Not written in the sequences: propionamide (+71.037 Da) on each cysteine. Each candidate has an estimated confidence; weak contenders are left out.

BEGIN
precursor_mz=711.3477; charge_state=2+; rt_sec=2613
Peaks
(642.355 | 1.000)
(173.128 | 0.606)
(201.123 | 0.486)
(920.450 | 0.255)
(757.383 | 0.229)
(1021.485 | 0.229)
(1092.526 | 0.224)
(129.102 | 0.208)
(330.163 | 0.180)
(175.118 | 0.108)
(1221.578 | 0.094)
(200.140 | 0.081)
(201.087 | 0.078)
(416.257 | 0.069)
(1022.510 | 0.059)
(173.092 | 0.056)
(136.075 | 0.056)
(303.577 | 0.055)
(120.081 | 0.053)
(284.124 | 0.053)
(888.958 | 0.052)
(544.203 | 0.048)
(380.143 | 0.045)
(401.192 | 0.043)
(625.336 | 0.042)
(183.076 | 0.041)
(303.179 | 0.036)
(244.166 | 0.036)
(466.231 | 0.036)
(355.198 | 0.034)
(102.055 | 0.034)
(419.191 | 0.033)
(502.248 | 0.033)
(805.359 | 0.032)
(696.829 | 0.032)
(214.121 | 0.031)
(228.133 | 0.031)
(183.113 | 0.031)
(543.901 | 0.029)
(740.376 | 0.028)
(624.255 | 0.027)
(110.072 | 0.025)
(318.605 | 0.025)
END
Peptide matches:
1) SLEATYDPELQR (99%)
Mods: none; Elemental formula: C61H96N16O23; Precursor error: -1.8 ppm; Protein: Dehydrogenase/reductase X-linked (DHRSX, A0AAA9TRV0); Measured neutral mass: 1420.681 Da
Interpreted peaks: 642.355 y(5), 173.128 a(2), 201.123 b(2), 920.450 y(7), 757.383 y(6), 1021.485 y(8), 1092.526 y(9), 330.163 b(3), 175.118 y(1), 1221.578 y(10), 201.087 int EA, 416.257 y(3), 173.092 int AT, 136.075 imm. Y, 380.143 int TYD, 625.336 y(5)-NH3, 183.076 int EA-H2O, 303.179 y(2), 102.055 imm. E, 502.248 b(5), 183.113 b(2)-H2O

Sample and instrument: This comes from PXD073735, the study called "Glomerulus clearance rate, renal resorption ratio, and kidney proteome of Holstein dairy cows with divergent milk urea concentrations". The biological material was derived from Bos taurus. Sample conditions: strain: German Holstein; material: kidney cortex and medulla; medium: total mixed ration, 15% crude protein. Enzyme: trypsin. Mass spectrometer: Q Exactive HF.